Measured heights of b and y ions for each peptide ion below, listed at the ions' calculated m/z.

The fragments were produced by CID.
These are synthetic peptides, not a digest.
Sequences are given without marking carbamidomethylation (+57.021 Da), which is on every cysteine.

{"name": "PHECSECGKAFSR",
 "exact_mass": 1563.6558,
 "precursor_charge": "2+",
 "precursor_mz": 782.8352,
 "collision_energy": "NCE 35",
 "mz_array": [235.119, 262.151, 364.162, 409.219, 480.257, 524.192, 543.211, 578.729, 601.258, 608.352, 611.224, 652.263, 665.373, 695.779, 734.309, 740.267, 825.404, 900.297, 954.446, 957.319, 1041.478, 1085.414, 1156.451, 1201.509, 1303.519, 1330.551, 1390.551, 1467.610],
 "intensity_array": [27.0, 4.0, 10.0, 12.0, 25.0, 5.0, 2.0, 1.0, 1.0, 7.0, 3.0, 1.0, 40.0, 1.0, 100.0, 17.0, 30.0, 7.0, 12.0, 5.0, 29.0, 21.0, 5.0, 54.0, 8.0, 66.0, 6.0, 2.0],
 "ion": ["b2", "y2", "b3", "y3", "y4", "b4", "b9^2", "b10^2", "y10^2", "y5", "b5", "b11^2", "y6", "b12^2", "y12^2", "b6", "y7", "b7", "y8", "b8", "y9", "b9", "b10", "y10", "b11", "y11", "b12", "y12"]}

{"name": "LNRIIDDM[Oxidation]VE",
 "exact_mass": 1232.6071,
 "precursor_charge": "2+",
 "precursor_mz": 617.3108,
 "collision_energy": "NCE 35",
 "mz_array": [228.134, 247.129, 363.219, 384.235, 394.164, 420.732, 494.250, 497.319, 503.747, 509.191, 543.784, 560.769, 610.404, 624.218, 725.430, 737.302, 840.457, 850.386, 987.493, 1006.487, 1086.561, 1120.530],
 "intensity_array": [2.2, 25.6, 2.2, 14.4, 14.4, 3.3, 32.2, 30.0, 7.8, 16.7, 100.0, 30.0, 90.0, 3.3, 37.8, 14.4, 22.2, 10.0, 51.1, 4.4, 37.8, 1.1],
 "ion": ["b2", "y2", "b6^2", "b3", "y3", "b7^2", "b8^2", "b4", "y8^2", "y4", "b9^2", "y9^2", "b5", "y5", "b6", "y6", "b7", "y7", "b8", "y8", "b9", "y9"]}

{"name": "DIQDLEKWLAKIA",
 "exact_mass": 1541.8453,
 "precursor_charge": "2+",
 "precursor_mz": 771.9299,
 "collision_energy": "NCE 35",
 "mz_array": [229.118, 331.234, 357.177, 402.271, 415.268, 472.204, 479.790, 514.756, 515.355, 536.332, 571.298, 585.288, 593.845, 606.817, 657.874, 670.864, 701.434, 714.330, 727.406, 829.529, 842.425, 958.572, 1028.505, 1071.656, 1141.589, 1186.683, 1212.626, 1314.742, 1340.721],
 "intensity_array": [2.0, 17.0, 10.0, 13.0, 1.0, 20.0, 2.0, 2.0, 8.0, 4.0, 5.0, 19.0, 6.0, 5.0, 15.0, 16.0, 18.0, 64.0, 100.0, 23.0, 5.0, 17.0, 19.0, 13.0, 49.0, 14.0, 83.0, 5.0, 16.0],
 "ion": ["b2", "y3", "b3", "y4", "y7^2", "b4", "y8^2", "b8^2", "y5", "y9^2", "b9^2", "b5", "y10^2", "b10^2", "y11^2", "b11^2", "y6", "b6", "b12^2", "y7", "b7", "y8", "b8", "y9", "b9", "y10", "b10", "y11", "b11"]}

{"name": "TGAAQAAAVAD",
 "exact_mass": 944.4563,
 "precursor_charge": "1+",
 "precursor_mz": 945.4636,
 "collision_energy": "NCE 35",
 "mz_array": [429.209, 500.246, 517.262, 571.283, 642.321, 741.389, 812.426],
 "intensity_array": [3.0, 4.0, 4.0, 8.0, 27.0, 100.0, 60.0],
 "ion": ["b5", "b6", "y6", "b7", "b8", "b9", "b10"]}

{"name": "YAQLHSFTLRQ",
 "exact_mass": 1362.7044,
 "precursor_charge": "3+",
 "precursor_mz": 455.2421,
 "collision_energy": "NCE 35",
 "mz_array": [147.076, 235.108, 259.158, 303.178, 307.158, 350.674, 363.166, 376.208, 416.262, 424.208, 444.738, 474.732, 501.280, 517.309, 531.274, 565.309, 600.828, 609.325, 613.309, 664.378, 751.410, 888.469],
 "intensity_array": [5.2, 39.6, 3.4, 3.4, 10.3, 5.2, 8.6, 3.4, 13.8, 6.9, 19.0, 3.4, 31.0, 32.8, 1.7, 98.3, 100.0, 20.7, 5.2, 8.6, 13.8, 3.4],
 "ion": ["y1", "b2", "y4^2", "y2", "b5^2", "b6^2", "b3", "y6^2", "y3", "b7^2", "y7^2", "b8^2", "y8^2", "y4", "b9^2", "y9^2", "y10^2", "b10^2", "b5", "y5", "y6", "y7"]}

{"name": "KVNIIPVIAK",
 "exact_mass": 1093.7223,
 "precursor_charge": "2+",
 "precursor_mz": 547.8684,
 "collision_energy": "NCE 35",
 "mz_array": [218.150, 228.171, 284.694, 331.234, 333.221, 342.214, 382.755, 430.302, 434.287, 439.297, 455.298, 474.816, 483.821, 527.355, 568.382, 640.439, 665.434, 753.523, 764.503, 867.566, 877.587, 948.624, 966.635],
 "intensity_array": [14.1, 13.0, 2.2, 12.0, 4.3, 4.3, 1.1, 4.3, 6.5, 3.3, 15.2, 7.6, 9.8, 53.3, 22.8, 47.8, 2.2, 20.7, 22.8, 100.0, 27.2, 30.4, 58.7],
 "ion": ["y2", "b2", "b5^2", "y3", "b6^2", "b3", "b7^2", "y4", "y8^2", "b8^2", "b4", "b9^2", "y9^2", "y5", "b5", "y6", "b6", "y7", "b7", "y8", "b8", "b9", "y9"]}

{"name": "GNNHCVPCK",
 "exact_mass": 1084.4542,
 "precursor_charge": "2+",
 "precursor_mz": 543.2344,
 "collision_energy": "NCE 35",
 "mz_array": [307.143, 400.681, 404.196, 423.173, 457.702, 503.265, 514.724, 583.204, 663.295, 682.273, 779.325, 800.354, 914.397, 939.356],
 "intensity_array": [6.0, 4.0, 100.0, 7.0, 8.0, 12.0, 3.0, 11.0, 15.0, 84.0, 5.0, 6.0, 1.0, 7.0],
 "ion": ["y2", "y6^2", "y3", "b4", "y7^2", "y4", "y8^2", "b5", "y5", "b6", "b7", "y6", "y7", "b8"]}

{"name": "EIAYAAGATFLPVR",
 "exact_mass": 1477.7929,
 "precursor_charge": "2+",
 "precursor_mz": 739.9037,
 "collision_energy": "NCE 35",
 "mz_array": [243.134, 314.171, 371.240, 477.234, 484.324, 548.271, 583.322, 619.309, 631.393, 676.330, 732.440, 747.367, 803.477, 848.415, 860.499, 931.536, 995.483, 1002.573, 1108.567, 1165.636, 1236.674, 1304.688],
 "intensity_array": [2.0, 7.0, 100.0, 6.0, 67.0, 14.0, 5.0, 39.0, 42.0, 13.0, 49.0, 12.0, 23.0, 20.0, 85.0, 61.0, 21.0, 42.0, 70.0, 13.0, 9.0, 4.0],
 "ion": ["b2", "b3", "y3", "b4", "y4", "b5", "y11^2", "b6", "y5", "b7", "y6", "b8", "y7", "b9", "y8", "y9", "b10", "y10", "b11", "y11", "y12", "b13"]}

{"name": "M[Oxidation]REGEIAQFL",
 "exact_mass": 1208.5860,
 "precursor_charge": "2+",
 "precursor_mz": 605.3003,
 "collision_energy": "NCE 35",
 "mz_array": [279.170, 304.144, 402.189, 407.229, 466.219, 478.266, 490.208, 531.783, 539.753, 591.350, 619.250, 732.334, 803.372, 931.430, 1078.499],
 "intensity_array": [26.0, 1.0, 4.0, 7.0, 19.0, 8.0, 2.0, 2.0, 100.0, 4.0, 5.0, 16.0, 17.0, 47.0, 1.0],
 "ion": ["y2", "b2", "b7^2", "y3", "b8^2", "y4", "b4", "y9^2", "b9^2", "y5", "b5", "b6", "b7", "b8", "b9"]}

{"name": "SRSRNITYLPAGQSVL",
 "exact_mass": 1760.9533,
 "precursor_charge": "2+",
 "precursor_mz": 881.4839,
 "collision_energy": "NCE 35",
 "mz_array": [331.172, 487.274, 489.759, 503.282, 546.301, 594.828, 601.316, 630.346, 658.857, 671.372, 714.401, 716.401, 722.886, 759.917, 766.402, 784.456, 815.937, 837.968, 978.512, 1048.567, 1091.596, 1259.686, 1316.707, 1431.795, 1518.828],
 "intensity_array": [2.8, 11.1, 5.6, 2.8, 13.9, 5.6, 8.3, 11.1, 13.9, 100.0, 13.9, 2.8, 27.8, 2.8, 75.0, 38.9, 91.7, 8.3, 16.7, 8.3, 36.1, 2.8, 2.8, 5.6, 22.2],
 "ion": ["b3", "b4", "b8^2", "y5", "b9^2", "b10^2", "b5", "b11^2", "b12^2", "y7", "b6", "y13^2", "b13^2", "y14^2", "b14^2", "y8", "b15^2", "y15^2", "b8", "y10", "b9", "b11", "b12", "y13", "y14"]}

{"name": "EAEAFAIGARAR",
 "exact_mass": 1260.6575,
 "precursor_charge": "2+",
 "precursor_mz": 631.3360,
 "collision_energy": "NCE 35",
 "mz_array": [201.087, 246.156, 322.204, 330.130, 357.722, 401.167, 402.257, 431.256, 466.775, 473.294, 508.762, 530.316, 531.296, 544.280, 548.235, 566.815, 619.272, 643.400, 714.437, 732.356, 789.378, 860.415, 861.505, 932.542, 1016.516, 1061.585, 1087.553],
 "intensity_array": [6.0, 7.0, 9.0, 8.0, 7.0, 7.0, 4.0, 14.0, 100.0, 7.0, 2.0, 43.0, 30.0, 8.0, 6.0, 98.0, 6.0, 10.0, 17.0, 4.0, 2.0, 2.0, 8.0, 4.0, 8.0, 1.0, 15.0],
 "ion": ["b2", "y2", "y6^2", "b3", "y7^2", "b4", "y3", "y8^2", "y9^2", "y4", "b10^2", "y5", "y10^2", "b11^2", "b5", "y11^2", "b6", "y6", "y7", "b7", "b8", "b9", "y8", "y9", "b10", "y10", "b11"]}

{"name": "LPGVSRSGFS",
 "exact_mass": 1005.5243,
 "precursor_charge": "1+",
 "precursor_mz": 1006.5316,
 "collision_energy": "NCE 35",
 "mz_array": [367.234, 454.266, 553.273, 610.367, 640.305, 697.399, 739.373, 754.421, 796.395, 893.448, 901.489],
 "intensity_array": [2.0, 2.0, 5.0, 15.0, 5.0, 5.0, 5.0, 7.0, 100.0, 5.0, 60.0],
 "ion": ["b4", "b5", "y5", "b6", "y6", "b7", "y7", "b8", "y8", "y9", "b9"]}